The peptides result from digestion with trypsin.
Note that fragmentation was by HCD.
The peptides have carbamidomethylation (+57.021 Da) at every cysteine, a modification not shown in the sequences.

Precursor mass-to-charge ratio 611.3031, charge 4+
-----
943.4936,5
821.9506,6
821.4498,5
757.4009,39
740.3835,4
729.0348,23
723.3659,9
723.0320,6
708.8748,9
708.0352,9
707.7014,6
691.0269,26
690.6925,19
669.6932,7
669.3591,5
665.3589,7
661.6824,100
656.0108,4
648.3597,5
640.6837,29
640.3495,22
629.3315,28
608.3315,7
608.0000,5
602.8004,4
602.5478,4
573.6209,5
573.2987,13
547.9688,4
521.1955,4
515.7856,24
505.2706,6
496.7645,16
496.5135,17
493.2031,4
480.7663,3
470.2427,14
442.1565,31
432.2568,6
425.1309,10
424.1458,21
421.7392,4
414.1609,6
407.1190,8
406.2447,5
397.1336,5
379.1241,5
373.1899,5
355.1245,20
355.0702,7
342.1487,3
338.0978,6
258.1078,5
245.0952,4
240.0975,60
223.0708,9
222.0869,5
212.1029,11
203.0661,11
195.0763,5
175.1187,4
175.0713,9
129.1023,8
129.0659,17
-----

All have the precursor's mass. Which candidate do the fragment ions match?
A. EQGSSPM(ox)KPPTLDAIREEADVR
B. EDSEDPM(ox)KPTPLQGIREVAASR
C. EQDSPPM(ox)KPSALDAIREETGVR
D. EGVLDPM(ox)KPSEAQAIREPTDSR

C fits best.

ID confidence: 0.99
Marked peaks:
* 175.1187 = y1
* 432.2568 = y4
* 515.7856 = y9²⁺
* 573.2987 = y10²⁺
* 665.3589 = y12²⁺
* 708.8748 = y13²⁺
* 757.4009 = y14²⁺
* 505.2706 = y14³⁺
* 821.4498 = y15²⁺
* 547.9688 = y15³⁺
* 943.4936 = y17²⁺
* 629.3315 = y17³⁺
* 661.6824 = y18³⁺
* 690.6925 = y19³⁺
* 729.0348 = y20³⁺
* 258.1078 = b2
* 240.0975 = b2-H2O
* 355.1245 = b3-H2O
* 442.1565 = b4-H2O
* 175.0713 = internal DS-CO
* 203.0661 = internal DS
* 245.0952 = internal PM(ox)
* 342.1487 = internal PPM(ox)
* 373.1899 = internal PM(ox)K
* 470.2427 = internal PPM(ox)K
* 691.0269 = y19³⁺ iso1
* 821.9506 = y15²⁺ iso1